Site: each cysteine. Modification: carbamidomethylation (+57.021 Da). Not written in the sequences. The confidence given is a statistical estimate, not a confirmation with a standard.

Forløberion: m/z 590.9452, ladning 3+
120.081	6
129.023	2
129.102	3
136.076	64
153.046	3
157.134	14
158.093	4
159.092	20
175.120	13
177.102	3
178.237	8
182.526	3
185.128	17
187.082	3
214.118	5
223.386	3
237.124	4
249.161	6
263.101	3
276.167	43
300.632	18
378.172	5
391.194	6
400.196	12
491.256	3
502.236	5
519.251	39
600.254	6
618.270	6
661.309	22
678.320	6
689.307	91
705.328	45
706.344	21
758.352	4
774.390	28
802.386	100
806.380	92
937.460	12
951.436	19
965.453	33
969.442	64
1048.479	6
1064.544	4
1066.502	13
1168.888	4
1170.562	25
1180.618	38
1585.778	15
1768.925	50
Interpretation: RENMSALYTWQDTR, high
Modifications: none
Chemical formula: C75H115N23O25S
Theoretical neutral mass: 1769.8155 Da
Intensity explained: 78%
Bonds covered: 10 of 13
Observed mass: 1769.814 Da
Matched peaks:
136.076 Imm-Y
157.134 int. AL-CO
158.093 y1-NH3
159.092 Imm-W
175.120 y1
185.128 int. AL
276.167 y2
300.632 b5-H2O^2+
391.194 y3
400.196 b3
502.236 y4-NH3
519.251 y4
600.254 b5-H2O
618.270 b5
661.309 a6
689.307 b6
705.328 y5
774.390 a7
802.386 b7
806.380 y6
937.460 a8
951.436 y7-H2O
965.453 b8
969.442 y7
1048.479 b9-H2O
1066.502 b9

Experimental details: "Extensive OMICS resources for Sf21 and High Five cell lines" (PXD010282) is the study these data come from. The study covers Spodoptera frugiperda and Trichoplusia ni. Proteogenomic resource study building genome assemblies and gene predictions for the insect cell lines Sf21 (Spodoptera frugiperda) and High Five (Trichoplusia ni). Deep proteomes of each cell line were acquired to validate predicted genes; there is no experimental treatment. Conditions of this sample: strain: High Five; material: cells; extract: tryptic peptides, high pH reversed-phase prefractionated; method: MaxQuant Andromeda peak list, HCD FTMS. Digest: trypsin. Processing: isotope clusters collapsed and converted to charge 1; other peaks left as measured.